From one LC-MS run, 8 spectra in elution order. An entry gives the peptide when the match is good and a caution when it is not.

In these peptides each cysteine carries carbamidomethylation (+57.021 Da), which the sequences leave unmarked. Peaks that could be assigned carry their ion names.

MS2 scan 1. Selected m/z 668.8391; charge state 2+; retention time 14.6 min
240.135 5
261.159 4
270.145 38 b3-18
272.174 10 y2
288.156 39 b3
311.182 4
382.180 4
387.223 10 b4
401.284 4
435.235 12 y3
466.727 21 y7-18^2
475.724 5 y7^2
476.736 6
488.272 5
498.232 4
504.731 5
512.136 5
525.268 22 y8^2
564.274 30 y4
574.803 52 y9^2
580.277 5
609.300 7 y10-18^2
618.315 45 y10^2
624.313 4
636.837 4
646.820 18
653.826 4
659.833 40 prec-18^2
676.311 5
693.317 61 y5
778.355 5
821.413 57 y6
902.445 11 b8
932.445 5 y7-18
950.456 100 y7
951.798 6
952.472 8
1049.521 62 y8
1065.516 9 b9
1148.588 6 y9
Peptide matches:
1) TSVVEKEEYPR (confidence 99%)

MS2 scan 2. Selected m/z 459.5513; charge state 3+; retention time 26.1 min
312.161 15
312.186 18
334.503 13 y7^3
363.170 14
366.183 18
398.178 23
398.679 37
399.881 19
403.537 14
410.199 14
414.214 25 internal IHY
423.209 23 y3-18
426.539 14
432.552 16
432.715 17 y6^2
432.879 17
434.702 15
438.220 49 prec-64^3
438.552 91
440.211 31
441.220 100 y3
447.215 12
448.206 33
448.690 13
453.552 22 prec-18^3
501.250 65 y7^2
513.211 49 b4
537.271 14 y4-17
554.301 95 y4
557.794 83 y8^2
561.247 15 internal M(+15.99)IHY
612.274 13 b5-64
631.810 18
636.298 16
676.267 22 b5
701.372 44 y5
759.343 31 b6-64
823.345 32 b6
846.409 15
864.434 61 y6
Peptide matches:
1) DM(+15.99)IHYFIEHR (confidence 99%)

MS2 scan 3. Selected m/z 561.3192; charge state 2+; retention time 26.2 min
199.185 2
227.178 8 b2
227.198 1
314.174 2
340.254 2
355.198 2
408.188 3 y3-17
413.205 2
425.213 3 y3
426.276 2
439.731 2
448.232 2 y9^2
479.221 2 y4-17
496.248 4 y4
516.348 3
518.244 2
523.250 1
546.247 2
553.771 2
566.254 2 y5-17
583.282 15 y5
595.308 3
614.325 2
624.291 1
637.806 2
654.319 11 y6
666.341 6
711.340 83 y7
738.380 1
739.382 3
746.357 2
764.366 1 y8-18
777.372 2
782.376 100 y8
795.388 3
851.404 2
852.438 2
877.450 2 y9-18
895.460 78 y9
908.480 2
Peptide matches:
1) LIIAGASAYSR (confidence 75%)
2) IIIAGASAYSR (confidence 25%)
These differ only by I and L, which have the same mass.

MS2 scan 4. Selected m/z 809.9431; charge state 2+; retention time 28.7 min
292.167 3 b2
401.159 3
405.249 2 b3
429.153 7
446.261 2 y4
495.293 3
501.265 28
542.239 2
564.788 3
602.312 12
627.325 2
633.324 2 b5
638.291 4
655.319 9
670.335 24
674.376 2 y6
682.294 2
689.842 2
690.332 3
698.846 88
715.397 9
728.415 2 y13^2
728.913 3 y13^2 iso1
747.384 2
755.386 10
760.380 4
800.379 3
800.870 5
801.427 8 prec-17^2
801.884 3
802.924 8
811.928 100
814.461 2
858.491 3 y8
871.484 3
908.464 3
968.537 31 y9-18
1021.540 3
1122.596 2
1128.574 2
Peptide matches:
1) YKLNNQAIVEAVEK (confidence 90%)

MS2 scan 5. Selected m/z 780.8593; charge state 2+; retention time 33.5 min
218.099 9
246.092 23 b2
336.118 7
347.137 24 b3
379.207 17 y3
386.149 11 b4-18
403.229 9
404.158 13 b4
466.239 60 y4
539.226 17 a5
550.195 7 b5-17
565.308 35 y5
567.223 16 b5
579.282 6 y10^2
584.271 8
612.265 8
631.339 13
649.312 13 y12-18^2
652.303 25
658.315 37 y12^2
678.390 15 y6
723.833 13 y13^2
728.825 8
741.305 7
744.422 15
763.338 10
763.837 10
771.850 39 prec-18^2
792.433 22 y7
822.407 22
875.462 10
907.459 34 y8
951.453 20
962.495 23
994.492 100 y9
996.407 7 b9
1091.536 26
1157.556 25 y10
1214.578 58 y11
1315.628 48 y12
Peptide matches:
1) NMTGYSDNLVSGFR (confidence 99%)

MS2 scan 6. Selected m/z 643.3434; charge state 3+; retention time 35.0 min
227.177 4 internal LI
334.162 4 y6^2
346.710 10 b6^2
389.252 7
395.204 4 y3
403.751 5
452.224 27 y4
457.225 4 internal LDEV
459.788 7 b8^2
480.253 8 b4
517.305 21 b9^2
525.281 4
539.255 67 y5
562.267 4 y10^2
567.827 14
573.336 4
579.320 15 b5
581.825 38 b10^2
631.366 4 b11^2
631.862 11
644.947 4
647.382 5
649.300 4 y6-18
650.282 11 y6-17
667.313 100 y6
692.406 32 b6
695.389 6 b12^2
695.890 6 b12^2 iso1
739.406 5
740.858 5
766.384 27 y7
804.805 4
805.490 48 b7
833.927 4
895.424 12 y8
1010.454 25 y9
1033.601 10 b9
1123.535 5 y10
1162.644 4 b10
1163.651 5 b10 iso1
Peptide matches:
1) KHDVVLILDEVQSGYGR (confidence 99%)

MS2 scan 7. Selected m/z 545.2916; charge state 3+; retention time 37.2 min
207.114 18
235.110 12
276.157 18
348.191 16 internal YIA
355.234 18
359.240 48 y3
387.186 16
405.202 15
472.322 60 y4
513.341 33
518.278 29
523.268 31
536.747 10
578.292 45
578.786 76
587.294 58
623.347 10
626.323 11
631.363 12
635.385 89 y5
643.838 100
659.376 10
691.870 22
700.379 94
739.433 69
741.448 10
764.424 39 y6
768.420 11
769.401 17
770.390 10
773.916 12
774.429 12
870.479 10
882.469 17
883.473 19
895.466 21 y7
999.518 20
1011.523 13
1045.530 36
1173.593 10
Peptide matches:
1) QGIITPEMEYIAIR (confidence 90%)

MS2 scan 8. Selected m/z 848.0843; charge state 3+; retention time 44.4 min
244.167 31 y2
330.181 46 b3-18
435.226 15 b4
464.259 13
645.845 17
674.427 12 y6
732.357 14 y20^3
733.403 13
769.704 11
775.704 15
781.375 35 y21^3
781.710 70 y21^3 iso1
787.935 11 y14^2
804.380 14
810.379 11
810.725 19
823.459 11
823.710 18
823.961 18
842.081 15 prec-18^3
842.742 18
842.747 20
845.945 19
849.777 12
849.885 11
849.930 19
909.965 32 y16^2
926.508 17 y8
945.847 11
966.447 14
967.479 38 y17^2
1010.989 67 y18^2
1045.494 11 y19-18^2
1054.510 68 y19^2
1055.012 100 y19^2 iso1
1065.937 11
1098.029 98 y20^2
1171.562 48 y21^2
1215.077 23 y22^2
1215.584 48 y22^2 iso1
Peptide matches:
1) ISFSSSDEDTALSYLHDLGFIPK (confidence 99%)

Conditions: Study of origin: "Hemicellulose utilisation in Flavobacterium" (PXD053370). The sample material stems from Flavobacterium sp. F52. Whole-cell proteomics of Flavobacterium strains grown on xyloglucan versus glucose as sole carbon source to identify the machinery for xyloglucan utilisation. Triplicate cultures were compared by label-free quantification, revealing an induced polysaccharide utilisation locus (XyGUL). Experimental condition: material: whole cells; medium: minimal A medium with glucose. Protein cleavage by trypsin. The measurements were made on Orbitrap Fusion.